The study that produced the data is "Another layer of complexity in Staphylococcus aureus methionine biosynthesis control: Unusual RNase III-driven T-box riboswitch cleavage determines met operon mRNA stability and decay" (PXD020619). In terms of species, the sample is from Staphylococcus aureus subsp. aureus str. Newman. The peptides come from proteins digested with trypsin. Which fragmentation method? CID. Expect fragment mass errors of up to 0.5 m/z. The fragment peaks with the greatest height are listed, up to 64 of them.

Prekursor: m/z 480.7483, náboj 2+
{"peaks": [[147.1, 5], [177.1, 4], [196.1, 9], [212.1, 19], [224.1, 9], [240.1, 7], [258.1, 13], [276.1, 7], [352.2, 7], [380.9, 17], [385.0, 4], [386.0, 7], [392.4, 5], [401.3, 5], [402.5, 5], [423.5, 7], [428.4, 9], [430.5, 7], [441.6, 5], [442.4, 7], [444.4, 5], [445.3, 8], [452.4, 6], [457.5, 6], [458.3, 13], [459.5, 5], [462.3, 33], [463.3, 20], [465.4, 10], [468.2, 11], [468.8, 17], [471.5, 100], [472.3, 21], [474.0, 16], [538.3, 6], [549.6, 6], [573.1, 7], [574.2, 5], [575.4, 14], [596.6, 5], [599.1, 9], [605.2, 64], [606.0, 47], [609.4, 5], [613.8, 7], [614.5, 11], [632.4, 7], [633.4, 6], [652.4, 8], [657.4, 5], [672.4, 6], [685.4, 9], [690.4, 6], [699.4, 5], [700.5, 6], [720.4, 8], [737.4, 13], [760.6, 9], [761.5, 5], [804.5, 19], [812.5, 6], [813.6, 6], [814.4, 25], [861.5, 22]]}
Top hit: VGNDFSSVK[+8.0142]
Match confidence: 75%
Could also be: other (confidence 25%)
Fragment matches: 428.4 = y4 | 471.5 = parent-H2O++ | 575.4 = y5 | 672.4 = y6-H2O | 804.5 = y7 | 861.5 = y8